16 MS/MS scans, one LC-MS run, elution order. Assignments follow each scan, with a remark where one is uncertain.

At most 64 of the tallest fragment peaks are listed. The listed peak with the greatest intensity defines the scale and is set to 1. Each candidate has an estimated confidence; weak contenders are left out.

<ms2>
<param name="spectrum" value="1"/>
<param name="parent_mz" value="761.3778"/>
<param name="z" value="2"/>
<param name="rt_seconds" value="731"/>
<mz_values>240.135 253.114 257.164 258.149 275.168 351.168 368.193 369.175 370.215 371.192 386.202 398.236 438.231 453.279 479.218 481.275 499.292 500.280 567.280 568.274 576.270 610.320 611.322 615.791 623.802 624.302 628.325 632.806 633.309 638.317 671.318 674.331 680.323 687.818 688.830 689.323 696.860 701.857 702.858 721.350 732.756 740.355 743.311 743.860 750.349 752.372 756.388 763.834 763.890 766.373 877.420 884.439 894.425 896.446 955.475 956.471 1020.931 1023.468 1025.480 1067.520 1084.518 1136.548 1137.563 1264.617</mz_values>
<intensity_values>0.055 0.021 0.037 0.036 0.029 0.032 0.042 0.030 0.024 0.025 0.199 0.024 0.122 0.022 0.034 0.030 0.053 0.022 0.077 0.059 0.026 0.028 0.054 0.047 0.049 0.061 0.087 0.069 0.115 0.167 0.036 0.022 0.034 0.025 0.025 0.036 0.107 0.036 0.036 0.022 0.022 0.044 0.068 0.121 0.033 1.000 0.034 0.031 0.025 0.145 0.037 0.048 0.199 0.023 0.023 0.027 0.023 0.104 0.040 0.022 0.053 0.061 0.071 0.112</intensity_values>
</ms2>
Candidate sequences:
1. EKQLEQQAEYQK	99%
Peak assignments: 275.168 (y2) | 438.231 (y3) | 567.280 (y4) | 638.317 (y5) | 766.373 (y6) | 894.425 (y7) | 1023.468 (y8) | 1136.548 (y9) | 1264.617 (y10) | 632.806 (y10++) | 696.860 (y11++) | 258.149 (b2) | 386.202 (b3) | 499.292 (b4) | 628.325 (b5) | 756.388 (b6) | 884.439 (b7) | 955.475 (b8) | 1084.518 (b9) | 624.302 (b10++) | 877.420 (y7-NH3) | 623.802 (y10-H2O++) | 240.135 (b2-H2O) | 368.193 (b3-H2O) | 369.175 (b3-NH3) | 481.275 (b4-H2O) | 610.320 (b5-H2O) | 1067.520 (b9-NH3) | 615.791 (b10-NH3++) | 752.372 (prec-H2O++) | 371.192 (QLE internal) | 956.471 (b8 M+1)

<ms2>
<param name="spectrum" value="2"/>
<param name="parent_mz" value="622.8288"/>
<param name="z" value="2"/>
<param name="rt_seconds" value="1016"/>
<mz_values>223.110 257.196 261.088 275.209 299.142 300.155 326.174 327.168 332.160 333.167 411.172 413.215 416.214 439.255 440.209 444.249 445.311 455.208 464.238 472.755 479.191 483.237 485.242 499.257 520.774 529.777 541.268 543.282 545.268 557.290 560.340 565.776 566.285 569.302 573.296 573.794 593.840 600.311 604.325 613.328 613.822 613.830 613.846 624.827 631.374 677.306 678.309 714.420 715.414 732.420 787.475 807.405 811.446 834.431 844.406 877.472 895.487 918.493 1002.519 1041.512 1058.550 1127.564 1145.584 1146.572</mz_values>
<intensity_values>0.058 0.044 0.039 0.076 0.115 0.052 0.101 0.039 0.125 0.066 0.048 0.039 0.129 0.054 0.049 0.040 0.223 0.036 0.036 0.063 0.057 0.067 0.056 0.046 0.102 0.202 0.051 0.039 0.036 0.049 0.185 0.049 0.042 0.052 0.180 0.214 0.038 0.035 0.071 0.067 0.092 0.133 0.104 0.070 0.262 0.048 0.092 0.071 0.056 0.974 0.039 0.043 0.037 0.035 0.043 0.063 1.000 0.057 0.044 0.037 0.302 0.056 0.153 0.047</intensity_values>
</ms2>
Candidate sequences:
1. VSYYTADGLKK	99%
Peak assignments: 275.209 (y2) | 445.311 (y4) | 560.340 (y5) | 631.374 (y6) | 732.420 (y7) | 895.487 (y8) | 1058.550 (y9) | 529.777 (y9++) | 1145.584 (y10) | 573.296 (y10++) | 257.196 (y2-H2O) | 714.420 (y7-H2O) | 877.472 (y8-H2O) | 1041.512 (y9-NH3) | 520.774 (y9-H2O++) | 1127.564 (y10-H2O) | 332.160 (b3-H2O) | 541.268 (b10-NH3++) | 613.822 (prec-H2O++) | 573.794 (y10++ M+1)

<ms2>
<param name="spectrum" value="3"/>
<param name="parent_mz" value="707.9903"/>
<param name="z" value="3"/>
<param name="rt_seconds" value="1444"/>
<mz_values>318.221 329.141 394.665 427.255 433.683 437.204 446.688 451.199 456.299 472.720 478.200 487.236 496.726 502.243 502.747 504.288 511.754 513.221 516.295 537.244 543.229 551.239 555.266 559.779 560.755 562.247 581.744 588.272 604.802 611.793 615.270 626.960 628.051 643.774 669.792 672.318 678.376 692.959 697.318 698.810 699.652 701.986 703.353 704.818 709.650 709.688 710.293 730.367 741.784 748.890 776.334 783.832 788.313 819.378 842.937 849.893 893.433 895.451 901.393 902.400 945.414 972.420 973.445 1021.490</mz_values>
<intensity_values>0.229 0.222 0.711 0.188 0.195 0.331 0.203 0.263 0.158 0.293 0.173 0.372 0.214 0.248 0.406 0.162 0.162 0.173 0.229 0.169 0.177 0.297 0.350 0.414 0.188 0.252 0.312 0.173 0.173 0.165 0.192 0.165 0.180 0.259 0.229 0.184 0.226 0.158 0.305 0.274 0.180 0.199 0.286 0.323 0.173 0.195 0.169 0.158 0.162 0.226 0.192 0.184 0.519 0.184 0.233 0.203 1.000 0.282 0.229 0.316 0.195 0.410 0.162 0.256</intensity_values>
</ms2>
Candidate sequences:
1. MYHNNQLAEQGQFDEGLK	90%
Peak assignments: 893.433 (y8) | 1021.490 (y9) | 788.313 (b6) | 394.665 (b6++) | 901.393 (b7) | 451.199 (b7++) | 972.420 (b8) | 551.239 (b9++) | 615.270 (b10++) | 643.774 (b11++) | 819.378 (y7-NH3) | 502.243 (y9-H2O++) | 478.200 (b8-NH3++) | 698.810 (b12-H2O++) | 701.986 (prec-H2O+++) | 329.141 (AEQ internal)

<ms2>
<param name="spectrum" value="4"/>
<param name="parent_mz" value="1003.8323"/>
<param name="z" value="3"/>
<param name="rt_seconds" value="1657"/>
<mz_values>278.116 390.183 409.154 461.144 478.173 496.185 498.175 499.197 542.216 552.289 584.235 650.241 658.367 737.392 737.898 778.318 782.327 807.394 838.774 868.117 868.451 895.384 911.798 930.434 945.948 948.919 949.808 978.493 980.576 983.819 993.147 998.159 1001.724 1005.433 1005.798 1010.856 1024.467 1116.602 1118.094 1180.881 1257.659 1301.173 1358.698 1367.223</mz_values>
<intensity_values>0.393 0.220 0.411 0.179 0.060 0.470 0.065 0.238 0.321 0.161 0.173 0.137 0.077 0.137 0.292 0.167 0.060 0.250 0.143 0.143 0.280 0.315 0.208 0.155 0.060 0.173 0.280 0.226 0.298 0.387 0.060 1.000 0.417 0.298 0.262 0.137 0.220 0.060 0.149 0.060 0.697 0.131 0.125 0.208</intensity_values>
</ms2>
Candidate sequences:
1. YNMSPGQGTEATISVTGTLPNGDKVTDKK	60%
2. something unlisted	40%
Peak assignments: 658.367 (y12++) | 737.392 (y14++) | 1116.602 (y22++) | 1257.659 (y25++) | 1301.173 (y26++) | 278.116 (b2) | 409.154 (b3) | 496.185 (b4) | 778.318 (b7) | 478.173 (b4-H2O) | 998.159 (prec-NH3+++)

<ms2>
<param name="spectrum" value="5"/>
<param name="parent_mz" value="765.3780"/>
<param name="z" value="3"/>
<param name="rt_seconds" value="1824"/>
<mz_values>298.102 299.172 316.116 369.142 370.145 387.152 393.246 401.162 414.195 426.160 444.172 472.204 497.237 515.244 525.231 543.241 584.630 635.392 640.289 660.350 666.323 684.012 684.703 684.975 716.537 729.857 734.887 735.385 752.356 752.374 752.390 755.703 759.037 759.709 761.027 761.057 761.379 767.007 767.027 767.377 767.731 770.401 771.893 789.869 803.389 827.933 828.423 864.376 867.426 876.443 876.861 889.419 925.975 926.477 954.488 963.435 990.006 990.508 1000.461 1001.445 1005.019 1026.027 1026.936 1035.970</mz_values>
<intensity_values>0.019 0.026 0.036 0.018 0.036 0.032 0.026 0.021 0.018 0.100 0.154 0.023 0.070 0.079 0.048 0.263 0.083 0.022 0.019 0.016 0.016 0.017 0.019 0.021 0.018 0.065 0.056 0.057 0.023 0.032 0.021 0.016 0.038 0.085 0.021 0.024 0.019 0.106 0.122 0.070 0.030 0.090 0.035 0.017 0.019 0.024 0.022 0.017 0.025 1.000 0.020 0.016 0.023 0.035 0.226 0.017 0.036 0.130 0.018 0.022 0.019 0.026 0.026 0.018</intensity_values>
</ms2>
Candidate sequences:
1. EDAAGVPDAPSHFQHTAGLVFK	90%
Peak assignments: 393.246 (y3) | 734.887 (y13++) | 770.401 (y14++) | 876.443 (y16++) | 925.975 (y17++) | 954.488 (y18++) | 990.006 (y19++) | 316.116 (b3) | 387.152 (b4) | 444.172 (b5) | 543.241 (b6) | 640.289 (b7) | 867.426 (y16-H2O++) | 298.102 (b3-H2O) | 369.142 (b4-H2O) | 426.160 (b5-H2O) | 525.231 (b6-H2O) | 515.244 (a6) | 759.709 (prec-NH3+++) | 299.172 (AAGV internal) | 735.385 (y13++ M+1) | 926.477 (y17++ M+1)

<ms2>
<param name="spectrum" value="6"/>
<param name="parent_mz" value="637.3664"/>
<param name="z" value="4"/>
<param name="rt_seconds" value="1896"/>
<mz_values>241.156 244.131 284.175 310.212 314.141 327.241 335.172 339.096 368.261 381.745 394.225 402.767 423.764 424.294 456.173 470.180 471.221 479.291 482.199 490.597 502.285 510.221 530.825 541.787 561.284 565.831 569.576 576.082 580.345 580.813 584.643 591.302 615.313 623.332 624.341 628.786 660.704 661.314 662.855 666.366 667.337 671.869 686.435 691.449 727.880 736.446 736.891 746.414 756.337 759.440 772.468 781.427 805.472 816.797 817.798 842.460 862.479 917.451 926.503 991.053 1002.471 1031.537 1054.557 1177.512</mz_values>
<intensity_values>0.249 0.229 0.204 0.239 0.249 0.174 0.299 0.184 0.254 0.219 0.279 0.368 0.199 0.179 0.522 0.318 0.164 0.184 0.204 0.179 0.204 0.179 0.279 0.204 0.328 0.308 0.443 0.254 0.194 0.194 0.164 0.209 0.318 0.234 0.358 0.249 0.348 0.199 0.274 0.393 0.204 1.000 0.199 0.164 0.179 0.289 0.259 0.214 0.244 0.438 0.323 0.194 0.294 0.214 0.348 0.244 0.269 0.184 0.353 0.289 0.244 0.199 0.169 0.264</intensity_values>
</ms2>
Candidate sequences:
1. VTAPVVKPAVIEPITEIKEENAAK	90%
Peak assignments: 661.314 (y6) | 1031.537 (y9) | 623.332 (y11++) | 671.869 (y12++) | 842.460 (y15++) | 926.503 (y17++) | 660.704 (y18+++) | 569.576 (y21++++) | 662.855 (y12-H2O++) | 727.880 (y13-NH3++)

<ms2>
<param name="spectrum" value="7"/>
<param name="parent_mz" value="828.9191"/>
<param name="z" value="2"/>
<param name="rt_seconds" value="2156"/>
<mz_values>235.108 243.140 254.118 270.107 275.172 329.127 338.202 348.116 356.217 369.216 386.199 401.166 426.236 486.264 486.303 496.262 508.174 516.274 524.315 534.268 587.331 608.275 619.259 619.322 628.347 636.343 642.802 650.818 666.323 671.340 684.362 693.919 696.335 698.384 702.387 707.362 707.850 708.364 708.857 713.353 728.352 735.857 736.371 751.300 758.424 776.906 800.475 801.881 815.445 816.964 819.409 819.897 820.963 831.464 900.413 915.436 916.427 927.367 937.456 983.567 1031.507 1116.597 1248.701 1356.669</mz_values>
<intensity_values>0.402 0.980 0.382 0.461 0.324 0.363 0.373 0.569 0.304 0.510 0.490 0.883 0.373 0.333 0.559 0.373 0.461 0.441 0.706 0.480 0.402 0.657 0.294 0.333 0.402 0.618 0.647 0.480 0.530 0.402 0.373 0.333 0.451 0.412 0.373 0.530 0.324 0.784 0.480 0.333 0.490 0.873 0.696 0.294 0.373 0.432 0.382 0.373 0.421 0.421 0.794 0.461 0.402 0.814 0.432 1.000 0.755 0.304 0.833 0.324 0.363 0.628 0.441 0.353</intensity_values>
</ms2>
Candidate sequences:
1. SVLSYAVHSYFQQK	60%
2. something unlisted	40%
Peak assignments: 275.172 (y2) | 713.353 (y5) | 937.456 (y7) | 386.199 (y3-NH3) | 696.335 (y5-NH3) | 776.906 (y13-NH3++) | 369.216 (b4-H2O) | 702.387 (b7-H2O)

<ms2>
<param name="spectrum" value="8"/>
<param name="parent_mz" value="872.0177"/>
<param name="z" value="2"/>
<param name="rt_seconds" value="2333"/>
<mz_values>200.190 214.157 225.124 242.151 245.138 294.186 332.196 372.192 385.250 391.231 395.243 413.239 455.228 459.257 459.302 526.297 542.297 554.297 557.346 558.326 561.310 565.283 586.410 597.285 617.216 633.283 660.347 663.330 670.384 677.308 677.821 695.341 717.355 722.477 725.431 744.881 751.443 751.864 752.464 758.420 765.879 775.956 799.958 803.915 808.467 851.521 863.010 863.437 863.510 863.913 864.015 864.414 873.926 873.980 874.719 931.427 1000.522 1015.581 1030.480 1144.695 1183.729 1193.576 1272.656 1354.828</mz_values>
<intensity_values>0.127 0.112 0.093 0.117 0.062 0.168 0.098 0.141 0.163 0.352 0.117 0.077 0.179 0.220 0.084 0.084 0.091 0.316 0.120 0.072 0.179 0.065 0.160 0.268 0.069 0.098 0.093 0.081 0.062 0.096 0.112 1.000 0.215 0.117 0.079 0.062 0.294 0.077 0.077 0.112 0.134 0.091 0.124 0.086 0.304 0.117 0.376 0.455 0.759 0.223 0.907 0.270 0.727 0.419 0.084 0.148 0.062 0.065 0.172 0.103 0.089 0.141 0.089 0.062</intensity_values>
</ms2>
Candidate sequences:
1. ELGLFANIRPIKPFK	90%
Peak assignments: 391.231 (y3) | 1183.729 (y10) | 413.239 (b4) | 725.431 (b13++) | 225.124 (b2-H2O) | 542.297 (b5-H2O) | 863.010 (prec-H2O++) | 863.510 (prec-NH3++) | 864.015 (prec-NH3++ M+1)

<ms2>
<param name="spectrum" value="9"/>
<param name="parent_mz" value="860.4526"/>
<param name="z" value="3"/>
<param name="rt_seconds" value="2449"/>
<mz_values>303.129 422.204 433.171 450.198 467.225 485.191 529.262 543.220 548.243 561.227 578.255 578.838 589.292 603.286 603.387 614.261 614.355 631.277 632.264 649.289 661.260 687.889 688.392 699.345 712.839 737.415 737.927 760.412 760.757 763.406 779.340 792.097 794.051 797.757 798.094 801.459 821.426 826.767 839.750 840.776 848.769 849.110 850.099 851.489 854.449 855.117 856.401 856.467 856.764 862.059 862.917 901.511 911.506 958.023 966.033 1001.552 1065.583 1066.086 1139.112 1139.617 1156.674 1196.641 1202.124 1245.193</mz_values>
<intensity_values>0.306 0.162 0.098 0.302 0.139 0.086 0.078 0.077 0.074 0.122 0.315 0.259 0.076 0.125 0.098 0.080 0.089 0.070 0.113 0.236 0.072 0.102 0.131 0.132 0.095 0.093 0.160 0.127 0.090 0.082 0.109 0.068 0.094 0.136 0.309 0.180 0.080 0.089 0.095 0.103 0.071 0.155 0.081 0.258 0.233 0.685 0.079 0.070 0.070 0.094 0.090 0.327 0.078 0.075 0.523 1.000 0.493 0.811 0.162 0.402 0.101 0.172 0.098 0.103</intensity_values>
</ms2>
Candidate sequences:
1. TSNFQAETVQVFAPVNKDILMVK	99%
Peak assignments: 603.387 (y5) | 1156.674 (y10) | 578.838 (y10++) | 614.355 (y11++) | 687.889 (y12++) | 737.415 (y13++) | 801.459 (y14++) | 901.511 (y16++) | 966.033 (y17++) | 1001.552 (y18++) | 1065.583 (y19++) | 1139.112 (y20++) | 797.757 (y21+++) | 826.767 (y22+++) | 303.129 (b3) | 450.198 (b4) | 578.255 (b5) | 649.289 (b6) | 433.171 (b4-NH3) | 561.227 (b5-NH3) | 631.277 (b6-H2O) | 632.264 (b6-NH3) | 422.204 (a4) | 854.449 (prec-H2O+++) | 688.392 (y12++ M+1) | 798.094 (y21+++ M+1) | 1066.086 (y19++ M+1) | 1139.617 (y20++ M+1)

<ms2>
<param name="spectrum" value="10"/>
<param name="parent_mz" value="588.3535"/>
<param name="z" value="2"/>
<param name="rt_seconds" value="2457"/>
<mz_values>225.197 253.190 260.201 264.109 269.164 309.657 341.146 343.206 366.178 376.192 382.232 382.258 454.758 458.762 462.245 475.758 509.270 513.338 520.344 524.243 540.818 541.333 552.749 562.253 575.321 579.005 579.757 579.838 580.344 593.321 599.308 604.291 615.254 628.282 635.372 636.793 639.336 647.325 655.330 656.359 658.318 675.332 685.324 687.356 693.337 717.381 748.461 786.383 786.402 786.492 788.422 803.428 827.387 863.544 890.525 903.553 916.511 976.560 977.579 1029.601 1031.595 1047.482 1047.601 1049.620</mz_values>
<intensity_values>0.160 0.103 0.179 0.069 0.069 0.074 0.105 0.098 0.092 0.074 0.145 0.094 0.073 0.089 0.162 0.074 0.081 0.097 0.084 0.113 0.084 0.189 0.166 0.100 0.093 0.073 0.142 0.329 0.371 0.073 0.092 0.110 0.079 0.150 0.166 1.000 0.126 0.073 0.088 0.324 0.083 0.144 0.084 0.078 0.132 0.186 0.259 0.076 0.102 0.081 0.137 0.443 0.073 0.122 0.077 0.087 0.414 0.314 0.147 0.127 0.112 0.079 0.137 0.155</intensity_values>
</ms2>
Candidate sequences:
1. KADLIDFLIK	99%
Peak assignments: 260.201 (y2) | 520.344 (y4) | 635.372 (y5) | 748.461 (y6) | 976.560 (y8) | 1047.601 (y9) | 541.333 (b5) | 656.359 (b6) | 803.428 (b7) | 916.511 (b8) | 458.762 (b8++) | 1029.601 (b9) | 639.336 (b6-NH3) | 786.402 (b7-NH3) | 513.338 (a5) | 579.838 (prec-NH3++) | 580.344 (prec-NH3++ M+1)

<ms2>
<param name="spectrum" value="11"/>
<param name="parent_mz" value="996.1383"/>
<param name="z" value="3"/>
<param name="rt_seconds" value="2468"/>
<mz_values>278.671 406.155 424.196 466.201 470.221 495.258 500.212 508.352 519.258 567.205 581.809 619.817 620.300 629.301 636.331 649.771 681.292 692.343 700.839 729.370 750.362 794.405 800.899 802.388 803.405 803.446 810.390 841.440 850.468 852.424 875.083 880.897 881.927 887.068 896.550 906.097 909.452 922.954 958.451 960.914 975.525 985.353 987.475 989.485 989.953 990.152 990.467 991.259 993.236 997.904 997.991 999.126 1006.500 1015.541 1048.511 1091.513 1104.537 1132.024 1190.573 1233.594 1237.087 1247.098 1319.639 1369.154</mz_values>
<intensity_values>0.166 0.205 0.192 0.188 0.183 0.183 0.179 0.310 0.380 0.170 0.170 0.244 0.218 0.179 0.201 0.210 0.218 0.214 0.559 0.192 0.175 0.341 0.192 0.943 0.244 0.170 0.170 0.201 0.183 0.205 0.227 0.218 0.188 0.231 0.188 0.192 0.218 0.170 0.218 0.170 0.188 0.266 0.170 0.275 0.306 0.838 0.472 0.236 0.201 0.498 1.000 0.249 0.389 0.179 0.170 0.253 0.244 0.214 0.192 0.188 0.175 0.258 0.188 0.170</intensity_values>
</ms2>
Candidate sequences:
1. HNVDTNVGNAGFGFGVAHWLNFSAANNR	60%
2. something unlisted	40%
Peak assignments: 1006.500 (y9) | 700.839 (y12++) | 852.424 (y15++) | 466.201 (b4) | 681.292 (b6) | 989.485 (y9-NH3) | 990.467 (prec-NH3+++)

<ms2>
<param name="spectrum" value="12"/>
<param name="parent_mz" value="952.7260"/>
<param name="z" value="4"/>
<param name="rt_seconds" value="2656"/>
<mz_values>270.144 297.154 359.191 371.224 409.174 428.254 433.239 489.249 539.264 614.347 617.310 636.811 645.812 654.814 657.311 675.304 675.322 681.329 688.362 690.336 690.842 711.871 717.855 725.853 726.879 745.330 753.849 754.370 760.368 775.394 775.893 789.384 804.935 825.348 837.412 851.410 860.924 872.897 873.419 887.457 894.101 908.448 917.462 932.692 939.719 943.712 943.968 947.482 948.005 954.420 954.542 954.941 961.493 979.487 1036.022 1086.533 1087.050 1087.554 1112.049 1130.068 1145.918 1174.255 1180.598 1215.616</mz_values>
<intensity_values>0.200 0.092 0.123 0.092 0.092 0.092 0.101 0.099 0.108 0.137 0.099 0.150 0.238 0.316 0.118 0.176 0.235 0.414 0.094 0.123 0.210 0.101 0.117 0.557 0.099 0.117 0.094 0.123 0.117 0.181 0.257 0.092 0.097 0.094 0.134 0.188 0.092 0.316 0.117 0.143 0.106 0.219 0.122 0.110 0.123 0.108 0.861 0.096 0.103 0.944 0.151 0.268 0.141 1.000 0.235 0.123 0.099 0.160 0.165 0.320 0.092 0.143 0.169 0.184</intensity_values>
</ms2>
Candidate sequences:
1. TSVAFSLKEDETAAVSTIAAAAPHYLESWGDVEITK	90%
Peak assignments: 947.482 (y8) | 837.412 (y14++) | 908.448 (y16++) | 943.968 (y17++) | 979.487 (y18++) | 1036.022 (y19++) | 1130.068 (y21++) | 1174.255 (y33+++) | 359.191 (b4) | 654.814 (b12++) | 690.336 (b13++) | 725.853 (b14++) | 775.394 (b15++) | 961.493 (b19++) | 270.144 (b3-H2O) | 688.362 (b7-H2O) | 645.812 (b12-H2O++) | 681.329 (b13-H2O++) | 860.924 (b17-NH3++) | 917.462 (b18-NH3++) | 775.893 (b15++ M+1)

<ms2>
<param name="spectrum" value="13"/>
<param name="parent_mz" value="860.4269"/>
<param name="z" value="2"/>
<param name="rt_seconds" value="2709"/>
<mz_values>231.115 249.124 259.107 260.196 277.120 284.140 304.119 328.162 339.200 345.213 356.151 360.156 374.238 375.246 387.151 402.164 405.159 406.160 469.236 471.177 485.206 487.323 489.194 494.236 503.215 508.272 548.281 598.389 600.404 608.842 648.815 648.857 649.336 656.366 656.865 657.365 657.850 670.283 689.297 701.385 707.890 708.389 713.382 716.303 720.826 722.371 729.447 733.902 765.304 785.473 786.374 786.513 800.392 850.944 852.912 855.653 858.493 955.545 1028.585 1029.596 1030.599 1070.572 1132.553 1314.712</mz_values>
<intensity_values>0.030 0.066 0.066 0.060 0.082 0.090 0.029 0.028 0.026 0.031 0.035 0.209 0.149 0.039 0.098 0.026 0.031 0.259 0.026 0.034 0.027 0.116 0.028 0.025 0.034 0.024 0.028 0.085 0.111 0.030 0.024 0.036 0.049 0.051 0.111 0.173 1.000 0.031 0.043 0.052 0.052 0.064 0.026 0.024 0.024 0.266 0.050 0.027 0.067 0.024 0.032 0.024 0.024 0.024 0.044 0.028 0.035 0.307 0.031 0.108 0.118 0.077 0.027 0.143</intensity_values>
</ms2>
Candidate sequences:
1. EFEPFDPEELINKL	99%
Peak assignments: 260.196 (y2) | 374.238 (y3) | 487.323 (y4) | 600.404 (y5) | 729.447 (y6) | 858.493 (y7) | 955.545 (y8) | 1070.572 (y9) | 657.850 (y11++) | 722.371 (y12++) | 277.120 (b2) | 406.160 (b3) | 503.215 (b4) | 765.304 (b6) | 649.336 (y11-NH3++) | 259.107 (b2-H2O) | 485.206 (b4-H2O) | 786.374 (b13-NH3++) | 249.124 (a2) | 360.156 (PFD internal) | 489.194 (EPFD internal)

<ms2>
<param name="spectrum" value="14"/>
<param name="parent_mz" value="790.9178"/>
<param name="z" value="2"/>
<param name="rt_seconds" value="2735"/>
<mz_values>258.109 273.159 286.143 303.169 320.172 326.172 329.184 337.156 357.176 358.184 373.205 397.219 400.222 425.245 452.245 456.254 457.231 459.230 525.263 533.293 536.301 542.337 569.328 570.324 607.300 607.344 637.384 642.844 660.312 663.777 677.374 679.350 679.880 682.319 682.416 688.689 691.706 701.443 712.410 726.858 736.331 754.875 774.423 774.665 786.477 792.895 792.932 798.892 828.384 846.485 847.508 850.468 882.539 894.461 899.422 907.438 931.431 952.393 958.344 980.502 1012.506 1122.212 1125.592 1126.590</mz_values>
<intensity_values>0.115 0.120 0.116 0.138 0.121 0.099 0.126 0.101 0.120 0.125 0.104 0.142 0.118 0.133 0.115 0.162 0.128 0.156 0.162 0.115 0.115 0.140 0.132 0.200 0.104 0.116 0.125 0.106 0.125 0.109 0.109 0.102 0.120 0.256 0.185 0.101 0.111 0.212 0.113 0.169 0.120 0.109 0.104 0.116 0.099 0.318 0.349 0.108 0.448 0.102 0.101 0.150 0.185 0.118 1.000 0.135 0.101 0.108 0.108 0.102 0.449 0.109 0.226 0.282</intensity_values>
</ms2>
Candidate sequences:
1. VAGEVLLAFETEFR	45%
2. VAGEVLIAFETEFR	45%
Leucine and isoleucine cannot be told apart here.
Peak assignments for the leading candidate: 828.384 (y6) | 899.422 (y7) | 1012.506 (y8) | 1125.592 (y9) | 357.176 (b4) | 569.328 (b6) | 682.416 (b7) | 258.109 (AGE internal) | 1126.590 (y9 M+1)

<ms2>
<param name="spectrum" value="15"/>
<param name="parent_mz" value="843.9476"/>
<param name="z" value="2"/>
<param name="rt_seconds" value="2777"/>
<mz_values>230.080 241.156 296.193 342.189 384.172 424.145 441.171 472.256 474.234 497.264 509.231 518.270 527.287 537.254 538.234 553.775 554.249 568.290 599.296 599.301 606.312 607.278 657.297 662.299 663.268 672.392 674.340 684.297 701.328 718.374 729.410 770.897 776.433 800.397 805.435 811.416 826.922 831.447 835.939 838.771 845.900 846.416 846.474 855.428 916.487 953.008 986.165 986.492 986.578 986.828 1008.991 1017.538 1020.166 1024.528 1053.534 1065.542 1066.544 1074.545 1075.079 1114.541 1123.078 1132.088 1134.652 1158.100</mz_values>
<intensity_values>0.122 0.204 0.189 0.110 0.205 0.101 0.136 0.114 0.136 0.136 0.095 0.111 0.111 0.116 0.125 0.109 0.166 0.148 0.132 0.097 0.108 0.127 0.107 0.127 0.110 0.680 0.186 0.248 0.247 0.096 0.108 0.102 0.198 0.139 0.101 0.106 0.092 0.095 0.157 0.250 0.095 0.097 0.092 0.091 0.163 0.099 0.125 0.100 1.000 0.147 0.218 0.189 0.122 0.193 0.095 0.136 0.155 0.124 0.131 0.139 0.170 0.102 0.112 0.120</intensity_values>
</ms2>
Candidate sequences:
1. DNNPIFPLNLFQVR	90%
Peak assignments: 776.433 (y6) | 986.578 (y8) | 672.392 (y11++) | 729.410 (y12++) | 230.080 (b2) | 441.171 (b4) | 554.249 (b5) | 701.328 (b6) | 424.145 (b4-NH3) | 684.297 (b6-NH3) | 472.256 (NPIF internal)

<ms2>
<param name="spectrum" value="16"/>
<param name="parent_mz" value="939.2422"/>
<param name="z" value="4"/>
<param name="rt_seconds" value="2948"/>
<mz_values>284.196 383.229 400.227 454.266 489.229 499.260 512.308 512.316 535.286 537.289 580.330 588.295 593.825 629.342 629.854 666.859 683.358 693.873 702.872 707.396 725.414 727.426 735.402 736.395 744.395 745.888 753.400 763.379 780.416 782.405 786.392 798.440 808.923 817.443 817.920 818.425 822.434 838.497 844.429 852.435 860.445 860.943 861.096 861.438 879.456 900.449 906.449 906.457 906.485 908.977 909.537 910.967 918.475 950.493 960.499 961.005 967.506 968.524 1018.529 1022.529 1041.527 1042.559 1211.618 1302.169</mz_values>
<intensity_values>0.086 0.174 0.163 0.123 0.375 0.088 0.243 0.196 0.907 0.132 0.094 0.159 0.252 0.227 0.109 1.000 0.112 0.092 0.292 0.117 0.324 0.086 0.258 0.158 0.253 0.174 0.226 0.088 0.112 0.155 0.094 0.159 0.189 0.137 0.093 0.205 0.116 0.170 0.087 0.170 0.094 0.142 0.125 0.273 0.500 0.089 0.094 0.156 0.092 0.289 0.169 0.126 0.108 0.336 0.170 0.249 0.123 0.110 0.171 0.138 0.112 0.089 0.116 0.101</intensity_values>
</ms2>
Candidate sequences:
1. IIDGLNVIANYAFTESIVTSSNVPTIAAGSTVPGYAK	90%
Peak assignments: 535.286 (y5) | 735.402 (y7) | 822.434 (y8) | 879.456 (y9) | 950.493 (y10) | 666.859 (y14++) | 860.445 (y18++) | 910.967 (y19++) | 960.499 (y20++) | 512.308 (b5) | 725.414 (b7) | 838.497 (b8) | 909.537 (b9) | 861.438 (y9-H2O) | 707.396 (b7-H2O) | 284.196 (VIA internal) | 383.229 (PTIA internal) | 454.266 (PTIAA internal) | 860.943 (y18++ M+1) | 961.005 (y20++ M+1)

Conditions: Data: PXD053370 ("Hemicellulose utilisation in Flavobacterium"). Organism of origin: Flavobacterium sp. F52. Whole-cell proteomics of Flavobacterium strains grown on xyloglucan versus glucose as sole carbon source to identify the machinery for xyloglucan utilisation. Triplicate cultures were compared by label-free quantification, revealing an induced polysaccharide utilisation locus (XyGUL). Recorded for this sample: strain: DSM2064 (UW101); material: whole cells; medium: minimal A medium with xyloglucan. The sample was digested using trypsin. The instrument was Orbitrap Fusion.